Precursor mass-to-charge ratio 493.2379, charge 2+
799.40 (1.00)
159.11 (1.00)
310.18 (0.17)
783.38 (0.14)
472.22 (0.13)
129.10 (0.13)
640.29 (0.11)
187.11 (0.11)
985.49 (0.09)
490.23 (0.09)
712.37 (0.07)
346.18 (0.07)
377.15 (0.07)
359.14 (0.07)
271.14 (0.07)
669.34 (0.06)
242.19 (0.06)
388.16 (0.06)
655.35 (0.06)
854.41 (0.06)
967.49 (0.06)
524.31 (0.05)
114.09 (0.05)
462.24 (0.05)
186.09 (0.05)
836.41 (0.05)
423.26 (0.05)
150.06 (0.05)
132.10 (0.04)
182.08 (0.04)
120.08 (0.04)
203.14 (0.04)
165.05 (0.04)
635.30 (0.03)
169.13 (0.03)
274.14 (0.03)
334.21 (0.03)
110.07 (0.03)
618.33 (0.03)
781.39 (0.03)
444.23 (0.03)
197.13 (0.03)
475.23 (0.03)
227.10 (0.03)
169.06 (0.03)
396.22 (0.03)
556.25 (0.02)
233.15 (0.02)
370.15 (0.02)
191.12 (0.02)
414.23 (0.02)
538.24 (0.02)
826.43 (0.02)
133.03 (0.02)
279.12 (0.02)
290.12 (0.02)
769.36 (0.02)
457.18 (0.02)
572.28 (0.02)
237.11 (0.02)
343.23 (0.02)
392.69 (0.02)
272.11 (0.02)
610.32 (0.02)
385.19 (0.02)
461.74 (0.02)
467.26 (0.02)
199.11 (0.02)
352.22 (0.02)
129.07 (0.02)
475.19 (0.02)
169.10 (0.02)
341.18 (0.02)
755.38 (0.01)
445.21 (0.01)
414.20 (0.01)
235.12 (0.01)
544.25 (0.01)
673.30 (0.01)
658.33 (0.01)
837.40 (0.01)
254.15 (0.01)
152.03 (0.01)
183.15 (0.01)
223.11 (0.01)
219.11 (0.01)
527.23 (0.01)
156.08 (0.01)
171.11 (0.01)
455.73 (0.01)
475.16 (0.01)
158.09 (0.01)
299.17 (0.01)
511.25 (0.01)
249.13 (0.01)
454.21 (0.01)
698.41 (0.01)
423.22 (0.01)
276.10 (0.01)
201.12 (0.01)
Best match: GQIDPEPVM [fairly high, 90%]
Monoisotopic mass: 984.4586 Da; Mass error: +2.7 ppm; Source protein: Double-strand-break repair protein rad21 homolog (RAD21, O60216); Species: Homo sapiens; Measured neutral mass: 984.461 Da; Order not fixed by the main ion series: G1-Q2
Fragment assignments: 150.06 y1; 249.13 y2; 346.18 y3; 475.23 y4; 572.28 y5; 186.09 b2; 299.17 b3; 414.20 b4; 511.25 b5; 640.29 b6; 836.41 b8; 169.06 b2-NH3; 158.09 a2

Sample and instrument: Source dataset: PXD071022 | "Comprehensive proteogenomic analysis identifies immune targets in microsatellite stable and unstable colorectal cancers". Origin (species): Homo sapiens. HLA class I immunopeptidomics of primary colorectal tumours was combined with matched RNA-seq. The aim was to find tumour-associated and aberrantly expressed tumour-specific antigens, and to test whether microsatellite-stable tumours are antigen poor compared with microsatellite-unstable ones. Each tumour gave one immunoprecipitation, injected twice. Experimental condition: material: primary tumor tissue (colon); clinical group: mucinous adenocarcinoma; extract: HLA class I peptides (W6/32 immunoprecipitation). Keep in mind that nobody digested this sample with a protease before measuring it. Spectra from Orbitrap Ascend.